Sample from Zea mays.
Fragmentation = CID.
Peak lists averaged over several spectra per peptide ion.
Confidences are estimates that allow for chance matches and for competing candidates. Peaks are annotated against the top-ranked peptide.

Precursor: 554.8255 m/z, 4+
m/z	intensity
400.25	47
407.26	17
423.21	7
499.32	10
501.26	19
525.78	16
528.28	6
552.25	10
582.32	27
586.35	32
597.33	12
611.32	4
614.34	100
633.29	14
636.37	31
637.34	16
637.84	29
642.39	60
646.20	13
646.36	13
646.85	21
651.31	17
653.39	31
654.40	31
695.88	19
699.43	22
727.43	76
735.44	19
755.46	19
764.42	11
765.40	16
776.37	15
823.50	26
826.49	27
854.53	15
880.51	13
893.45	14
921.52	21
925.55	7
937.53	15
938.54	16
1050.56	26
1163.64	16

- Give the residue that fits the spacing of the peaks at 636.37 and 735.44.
  Taking the difference yields 99.07, in agreement with valine (V), residue mass 99.07.

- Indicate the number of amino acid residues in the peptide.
  Residue count: 20.

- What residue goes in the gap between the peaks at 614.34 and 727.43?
  Observed difference: 113.09. Matching residue: leucine or isoleucine (L/I). Residue mass: 113.08.

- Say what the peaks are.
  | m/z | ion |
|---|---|
| 400.25 | y(4) |
| 423.21 | int WVH |
| 499.32 | y(5) |
| 501.26 | b(5) |
| 525.78 | y(9)++ |
| 528.28 | int LEWV |
| 552.25 | int EWVH |
| 582.32 | y(10)++ |
| 586.35 | a(6) |
| 614.34 | b(6) |
| 636.37 | y(6) |
| 637.34 | y(11)-H2O++ |
| 637.84 | y(11)-NH3++ |
| 646.36 | y(11)++ |
| 695.88 | y(12)++ |
| 699.43 | a(7) |
| 727.43 | b(7) |
| 735.44 | y(7) |
| 826.49 | b(8) |
| 921.52 | y(8) |
| 925.55 | b(9) |
| 1050.56 | y(9) |
| 1163.64 | y(10) |

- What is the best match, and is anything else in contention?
  * KVESGLIVVQLEWVHVPGVK [99%]